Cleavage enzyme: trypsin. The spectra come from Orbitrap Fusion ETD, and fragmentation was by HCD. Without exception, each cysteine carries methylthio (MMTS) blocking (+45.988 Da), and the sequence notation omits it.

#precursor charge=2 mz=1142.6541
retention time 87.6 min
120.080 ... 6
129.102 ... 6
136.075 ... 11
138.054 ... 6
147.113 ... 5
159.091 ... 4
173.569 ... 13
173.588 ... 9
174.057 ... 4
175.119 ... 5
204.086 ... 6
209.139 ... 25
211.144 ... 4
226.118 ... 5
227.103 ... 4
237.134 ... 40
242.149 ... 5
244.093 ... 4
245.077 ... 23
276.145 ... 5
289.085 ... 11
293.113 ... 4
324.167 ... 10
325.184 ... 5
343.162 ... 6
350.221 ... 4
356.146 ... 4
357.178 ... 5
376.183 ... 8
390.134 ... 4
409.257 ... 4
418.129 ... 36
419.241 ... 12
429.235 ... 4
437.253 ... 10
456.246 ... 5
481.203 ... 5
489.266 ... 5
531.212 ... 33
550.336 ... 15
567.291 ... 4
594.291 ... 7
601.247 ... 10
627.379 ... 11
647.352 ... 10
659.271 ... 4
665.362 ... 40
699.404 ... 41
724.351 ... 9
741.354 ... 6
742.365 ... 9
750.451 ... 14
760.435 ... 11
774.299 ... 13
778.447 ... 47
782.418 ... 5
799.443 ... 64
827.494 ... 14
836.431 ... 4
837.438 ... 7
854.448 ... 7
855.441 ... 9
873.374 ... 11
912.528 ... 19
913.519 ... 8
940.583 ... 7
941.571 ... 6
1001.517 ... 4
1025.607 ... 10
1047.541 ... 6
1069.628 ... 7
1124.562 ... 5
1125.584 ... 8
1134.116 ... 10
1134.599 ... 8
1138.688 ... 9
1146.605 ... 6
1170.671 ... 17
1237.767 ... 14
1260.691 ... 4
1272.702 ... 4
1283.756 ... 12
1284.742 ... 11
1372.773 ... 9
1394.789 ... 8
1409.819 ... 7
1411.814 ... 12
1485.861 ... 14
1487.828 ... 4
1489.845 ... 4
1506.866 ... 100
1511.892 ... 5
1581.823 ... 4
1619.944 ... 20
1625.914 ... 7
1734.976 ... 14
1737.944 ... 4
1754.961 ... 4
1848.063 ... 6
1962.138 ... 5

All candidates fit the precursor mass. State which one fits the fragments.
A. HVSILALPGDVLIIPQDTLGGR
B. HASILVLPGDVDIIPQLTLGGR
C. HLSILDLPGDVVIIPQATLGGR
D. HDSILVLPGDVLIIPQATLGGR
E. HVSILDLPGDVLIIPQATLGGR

E - HVSILDLPGDVLIIPQATLGGR.

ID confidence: 99%
Annotated peaks: 175.119 -> y1+, 209.139 -> a2+, 211.144 -> int LP, 226.118 -> int PQ, 237.134 -> b2+, 324.167 -> b3+, 409.257 -> a4+, 419.241 -> b4-H2O+, 429.235 -> int SILD, 437.253 -> b4+, 550.336 -> b5+, 647.352 -> b6-H2O+, 665.362 -> b6+, 750.451 -> a7+, 760.435 -> b7-H2O+, 778.447 -> b7+, 782.418 -> y8-NH3+, 799.443 -> y8+, 912.528 -> y9+, 1025.607 -> y10+, 1047.541 -> b10+, 1138.688 -> y11+, 1146.605 -> b11+, 1237.767 -> y12+, 1372.773 -> b13+, 1409.819 -> y14+, 1485.861 -> b14+, 1489.845 -> y15-NH3+, 1506.866 -> y15+, 1619.944 -> y16+, 1734.976 -> y17+, 1848.063 -> y18+